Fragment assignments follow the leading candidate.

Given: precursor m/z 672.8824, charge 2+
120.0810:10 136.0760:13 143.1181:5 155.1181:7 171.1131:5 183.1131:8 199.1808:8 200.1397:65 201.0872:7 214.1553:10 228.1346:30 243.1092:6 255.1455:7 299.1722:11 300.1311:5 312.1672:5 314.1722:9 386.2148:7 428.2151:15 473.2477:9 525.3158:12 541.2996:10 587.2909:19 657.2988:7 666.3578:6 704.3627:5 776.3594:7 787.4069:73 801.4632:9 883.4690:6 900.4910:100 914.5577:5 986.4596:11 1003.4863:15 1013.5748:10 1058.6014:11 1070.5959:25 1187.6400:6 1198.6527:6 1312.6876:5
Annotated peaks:
171.1131	b1
787.4069	b7
900.4910	b8
1013.5748	b9
1070.5959	b10
1198.6527	b11
657.2988	b6-NH3
883.4690	b8-NH3
143.1181	a1
299.1722	internal IGQ
Sequence: [Acetyl]-KN[Deamidated]IGSMIIIGQK (prob. 95%)
Mods: acetylation on the N-terminus and deamidation on N2
Chemical formula: C59H105N15O18S
Calculated mass: 1343.7483 Da
Share of listed intensity explained: 42%
Bonds covered: 6 of 11
Precursor neutral mass: 1343.750 Da
Order not fixed by the main ion series: N2-I7

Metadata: Biological source: Borreliella burgdorferi. Experimental condition: run type: fraction series; strain: B31-5A4; extract: total proteome, high pH reversed-phase fractionation; fraction: fraction 9.